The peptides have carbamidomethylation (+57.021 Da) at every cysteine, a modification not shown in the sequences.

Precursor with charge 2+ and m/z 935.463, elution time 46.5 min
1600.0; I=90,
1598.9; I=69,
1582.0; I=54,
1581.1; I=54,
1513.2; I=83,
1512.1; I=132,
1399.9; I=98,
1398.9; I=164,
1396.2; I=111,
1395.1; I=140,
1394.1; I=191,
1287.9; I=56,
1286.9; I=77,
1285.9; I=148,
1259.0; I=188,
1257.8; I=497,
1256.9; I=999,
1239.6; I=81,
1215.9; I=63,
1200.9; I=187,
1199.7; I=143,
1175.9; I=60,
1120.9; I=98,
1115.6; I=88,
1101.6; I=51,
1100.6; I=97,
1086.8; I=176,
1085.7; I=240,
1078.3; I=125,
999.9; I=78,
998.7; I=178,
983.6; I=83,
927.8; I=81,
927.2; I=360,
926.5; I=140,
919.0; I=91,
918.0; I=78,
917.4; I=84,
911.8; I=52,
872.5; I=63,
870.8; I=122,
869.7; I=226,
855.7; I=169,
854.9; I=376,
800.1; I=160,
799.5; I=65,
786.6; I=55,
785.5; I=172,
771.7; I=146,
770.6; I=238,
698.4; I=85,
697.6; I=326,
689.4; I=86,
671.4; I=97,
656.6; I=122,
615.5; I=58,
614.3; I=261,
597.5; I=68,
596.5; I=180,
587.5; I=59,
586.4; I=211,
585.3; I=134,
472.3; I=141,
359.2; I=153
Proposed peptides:
1. SGQGFHGNSEVNAILSPR | 99%
Modifications: none
Explained intensity: 70%
Cleavages seen: 13 of 17
Protein match: Pumilio homolog 2 (PUM2, Q8TB72)
Position in protein: 67-84
Order not shown by the fragments: S1-Q3, G4-F5, P17-R18
Explained peaks:
1600.0; I=90 (?),
1598.9; I=69 (b16),
1582.0; I=54 (?),
1581.1; I=54 (?),
1513.2; I=83 (?),
1512.1; I=132 (?),
1399.9; I=98 (b14 13C),
1398.9; I=164 (b14),
1396.2; I=111 (?),
1395.1; I=140 (y13 13C),
1394.1; I=191 (y13),
1287.9; I=56 (?),
1286.9; I=77 (b13 13C),
1285.9; I=148 (b13),
1259.0; I=188 (?),
1257.8; I=497 (y12 13C),
1256.9; I=999 (y12),
1239.6; I=81 (?),
1215.9; I=63 (?),
1200.9; I=187 (?),
1199.7; I=143 (y11),
1175.9; I=60 (?),
1120.9; I=98 (?),
1115.6; I=88 (?),
1101.6; I=51 (b11 13C),
1100.6; I=97 (b11),
1086.8; I=176 (y10 13C),
1085.7; I=240 (y10),
1078.3; I=125 (?),
999.9; I=78 (y9 13C),
998.7; I=178 (y9),
983.6; I=83 (b10-H2O),
927.8; I=81 (?),
927.2; I=360 (?),
926.5; I=140 (precursor-H2O++),
919.0; I=91 (?),
918.0; I=78 (?),
917.4; I=84 (?),
911.8; I=52 (?),
872.5; I=63 (b9),
870.8; I=122 (y8 13C),
869.7; I=226 (y8),
855.7; I=169 (?),
854.9; I=376 (y16-H2O++),
800.1; I=160 (?),
799.5; I=65 (y15++),
786.6; I=55 (b8 13C),
785.5; I=172 (b8),
771.7; I=146 (y7 13C),
770.6; I=238 (y7),
698.4; I=85 (?),
697.6; I=326 (y13++),
689.4; I=86 (?),
671.4; I=97 (b7),
656.6; I=122 (y6),
615.5; I=58 (b6 13C),
614.3; I=261 (b6),
597.5; I=68 (?),
596.5; I=180 (b6-H2O),
587.5; I=59 (?),
586.4; I=211 (a6),
585.3; I=134 (y5),
472.3; I=141 (y4),
359.2; I=153 (y3)

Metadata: The origin of the sample is Homo sapiens. Proteolytic enzyme: trypsin. The instrument used was LTQ Orbitrap XL. The fragment scans are low resolution (about ±0.5 m/z).